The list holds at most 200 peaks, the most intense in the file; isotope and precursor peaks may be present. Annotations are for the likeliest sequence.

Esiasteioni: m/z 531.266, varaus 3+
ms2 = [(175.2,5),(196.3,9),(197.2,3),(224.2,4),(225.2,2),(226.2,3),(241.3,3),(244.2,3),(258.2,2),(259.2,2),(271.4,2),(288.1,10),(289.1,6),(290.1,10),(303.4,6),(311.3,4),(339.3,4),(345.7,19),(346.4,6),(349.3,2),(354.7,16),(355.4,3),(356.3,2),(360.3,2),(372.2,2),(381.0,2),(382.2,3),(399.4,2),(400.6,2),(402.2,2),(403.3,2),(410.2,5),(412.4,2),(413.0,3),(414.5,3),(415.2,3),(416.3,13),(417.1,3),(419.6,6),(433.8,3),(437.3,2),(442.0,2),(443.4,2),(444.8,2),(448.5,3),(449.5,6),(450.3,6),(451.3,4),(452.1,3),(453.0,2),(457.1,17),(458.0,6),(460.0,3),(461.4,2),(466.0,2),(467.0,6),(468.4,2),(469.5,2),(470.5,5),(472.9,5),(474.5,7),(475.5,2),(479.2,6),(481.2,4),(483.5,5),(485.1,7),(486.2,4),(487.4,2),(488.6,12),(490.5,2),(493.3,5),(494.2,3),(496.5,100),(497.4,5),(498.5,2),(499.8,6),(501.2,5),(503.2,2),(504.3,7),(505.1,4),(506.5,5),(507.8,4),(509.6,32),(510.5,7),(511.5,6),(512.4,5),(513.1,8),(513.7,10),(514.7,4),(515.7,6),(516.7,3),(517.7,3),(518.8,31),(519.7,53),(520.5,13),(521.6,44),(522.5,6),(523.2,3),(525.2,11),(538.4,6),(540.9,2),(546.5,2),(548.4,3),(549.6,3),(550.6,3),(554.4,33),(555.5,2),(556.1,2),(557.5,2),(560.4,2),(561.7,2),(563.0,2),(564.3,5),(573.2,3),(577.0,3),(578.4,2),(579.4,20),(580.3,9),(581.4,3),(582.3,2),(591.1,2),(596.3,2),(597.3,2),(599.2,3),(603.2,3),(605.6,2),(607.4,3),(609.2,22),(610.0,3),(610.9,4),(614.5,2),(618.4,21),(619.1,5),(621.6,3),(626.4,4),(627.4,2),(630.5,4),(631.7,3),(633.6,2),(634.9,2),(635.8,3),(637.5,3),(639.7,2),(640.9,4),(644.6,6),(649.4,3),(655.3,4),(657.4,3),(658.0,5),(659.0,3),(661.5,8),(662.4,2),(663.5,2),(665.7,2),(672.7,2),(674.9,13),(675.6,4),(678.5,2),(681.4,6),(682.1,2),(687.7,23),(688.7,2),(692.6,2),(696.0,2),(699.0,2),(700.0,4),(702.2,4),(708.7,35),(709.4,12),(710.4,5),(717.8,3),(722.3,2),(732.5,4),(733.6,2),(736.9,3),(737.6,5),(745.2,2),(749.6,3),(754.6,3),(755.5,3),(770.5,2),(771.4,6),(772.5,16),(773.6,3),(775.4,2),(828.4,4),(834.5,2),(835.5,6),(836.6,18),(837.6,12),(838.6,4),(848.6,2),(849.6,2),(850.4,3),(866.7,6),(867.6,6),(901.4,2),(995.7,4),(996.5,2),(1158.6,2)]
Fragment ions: none
Matches: unknown
Observed mass: 1590.776 Da

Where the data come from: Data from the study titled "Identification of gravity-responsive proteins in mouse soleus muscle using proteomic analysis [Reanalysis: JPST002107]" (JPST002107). Source organism: Mus musculus. Experimental condition: strain: C57BL/6J; material: soleus muscle; treatment: hypergravity. Enzyme used for proteolysis: trypsin. Instrument used: LTQ Orbitrap Elite. Fragment tolerance: 0.5 m/z.